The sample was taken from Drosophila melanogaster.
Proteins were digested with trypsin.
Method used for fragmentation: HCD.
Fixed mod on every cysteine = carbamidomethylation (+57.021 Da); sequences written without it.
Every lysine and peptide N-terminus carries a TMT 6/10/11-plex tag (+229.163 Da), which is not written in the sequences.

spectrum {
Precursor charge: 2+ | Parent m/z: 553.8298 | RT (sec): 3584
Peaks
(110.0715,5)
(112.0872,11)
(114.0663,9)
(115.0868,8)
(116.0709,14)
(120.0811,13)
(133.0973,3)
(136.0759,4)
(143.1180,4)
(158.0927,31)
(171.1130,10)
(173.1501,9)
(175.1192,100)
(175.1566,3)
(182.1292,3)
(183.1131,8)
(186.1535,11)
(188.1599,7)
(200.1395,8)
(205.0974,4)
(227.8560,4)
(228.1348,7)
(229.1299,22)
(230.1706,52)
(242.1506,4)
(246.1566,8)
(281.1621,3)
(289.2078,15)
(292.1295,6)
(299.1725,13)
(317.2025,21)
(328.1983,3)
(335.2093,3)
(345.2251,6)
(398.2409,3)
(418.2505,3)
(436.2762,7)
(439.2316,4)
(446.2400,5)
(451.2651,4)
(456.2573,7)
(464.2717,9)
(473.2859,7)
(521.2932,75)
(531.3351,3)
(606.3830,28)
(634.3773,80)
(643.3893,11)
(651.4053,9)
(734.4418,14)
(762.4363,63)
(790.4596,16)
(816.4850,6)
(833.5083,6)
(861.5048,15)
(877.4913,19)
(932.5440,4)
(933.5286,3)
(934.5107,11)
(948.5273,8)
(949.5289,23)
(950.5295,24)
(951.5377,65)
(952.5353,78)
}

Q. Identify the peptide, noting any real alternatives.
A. SFGIQVAR, 0.99

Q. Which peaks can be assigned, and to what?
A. {"175.1192": "y1", "246.1566": "y2", "345.2251": "y3", "473.2859": "y4", "643.3893": "y6", "790.4596": "y7", "317.2025": "b1", "464.2717": "b2", "521.2932": "b3", "634.3773": "b4", "762.4363": "b5", "861.5048": "b6", "932.5440": "b7", "158.0927": "y1-NH3", "229.1299": "y2-NH3", "328.1983": "y3-NH3", "456.2573": "y4-NH3", "289.2078": "a1", "436.2762": "a2", "606.3830": "a4", "734.4418": "a5", "833.5083": "a6", "143.1180": "internal-GI-CO", "171.1130": "internal-GI", "200.1395": "internal-QV-CO", "205.0974": "internal-FG", "228.1348": "internal-QV", "242.1506": "internal-IQ", "299.1725": "internal-GIQ", "398.2409": "internal-GIQV", "446.2400": "internal-FGIQ", "112.0872": "imm(R-NH3)", "120.0811": "imm(F)", "230.1706": "intact tag"}

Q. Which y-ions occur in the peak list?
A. y1, y2, y3, y4, y6 and y7.

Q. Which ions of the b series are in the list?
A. b1, b2, b3, b4, b5, b6 and b7.